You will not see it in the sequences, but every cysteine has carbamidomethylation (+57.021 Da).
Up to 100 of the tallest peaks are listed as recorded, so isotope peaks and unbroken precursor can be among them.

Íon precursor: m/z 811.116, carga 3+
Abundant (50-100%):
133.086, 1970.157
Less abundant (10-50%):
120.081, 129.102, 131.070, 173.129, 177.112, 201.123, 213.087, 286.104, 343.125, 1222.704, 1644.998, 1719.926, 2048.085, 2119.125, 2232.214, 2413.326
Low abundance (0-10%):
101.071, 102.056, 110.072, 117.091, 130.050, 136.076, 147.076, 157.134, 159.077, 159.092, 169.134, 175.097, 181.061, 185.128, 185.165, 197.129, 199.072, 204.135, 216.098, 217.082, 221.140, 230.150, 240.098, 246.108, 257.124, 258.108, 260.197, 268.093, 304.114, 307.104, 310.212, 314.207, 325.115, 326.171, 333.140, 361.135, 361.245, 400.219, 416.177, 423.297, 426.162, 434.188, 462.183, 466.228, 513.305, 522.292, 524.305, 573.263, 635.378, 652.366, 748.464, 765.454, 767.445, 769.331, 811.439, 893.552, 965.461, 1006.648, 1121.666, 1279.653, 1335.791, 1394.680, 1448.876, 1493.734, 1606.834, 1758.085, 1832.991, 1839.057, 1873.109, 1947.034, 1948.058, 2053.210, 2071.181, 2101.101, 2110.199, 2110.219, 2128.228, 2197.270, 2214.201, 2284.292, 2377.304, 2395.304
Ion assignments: y2 = 260.197 | y3 = 361.245 | y4 = 524.305 | y5 = 652.366 | y6 = 765.454 | y7 = 893.552 | y9 = 1121.666 | y10 = 1222.704 | y11 = 1335.791 | y12 = 1448.876 | y14 = 1644.998 | y15 = 1758.085 | y16 = 1873.109 | y17 = 1970.157 | y19 = 2128.228 | b1 = 130.050 | b2 = 217.082 | b3 = 304.114 | b4 = 361.135 | b5 = 462.183 | y18-H2O = 2053.210 | y19-H2O = 2110.219 | y20-H2O = 2197.270 | y21-H2O = 2284.292 | b2-H2O = 199.072 | b3-H2O = 286.104 | b4-H2O = 343.125 | b8-H2O = 769.331 | b10-H2O = 965.461 | a1 = 102.056 | a4 = 333.140 | a5 = 434.188 | int. SGT = 246.108 | int. LPV = 310.212 | int. PDL = 326.171 | int. LPVL = 423.297 | int. PDLPV = 522.292 | int. PDLPVL = 635.378 | imm Q = 101.071 | imm Y = 136.076
Sequences that fit:
  [+42.0106]-SSSGTPDLPVLLTDLKIQYTKI 0.99
Chemical formula: C110H183N25O36
Calculated mass: 2430.3258 Da
Share of listed intensity explained: 37%
Source protein: Aldehyde dehydrogenase 1A1 (ALDH1A1, P00352)
Residues: 2-23
Protein's organism: Homo sapiens

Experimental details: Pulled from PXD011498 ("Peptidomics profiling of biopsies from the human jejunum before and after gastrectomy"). The analysed material came from Homo sapiens. Experimental condition: material: jejunum biopsy tissue; extract: peptides, guanidine HCl homogenate, acetonitrile precipitation, HLB solid phase extraction, reduced and alkylated. Undigested sample; no protease applied. Spectra were acquired on Q Exactive.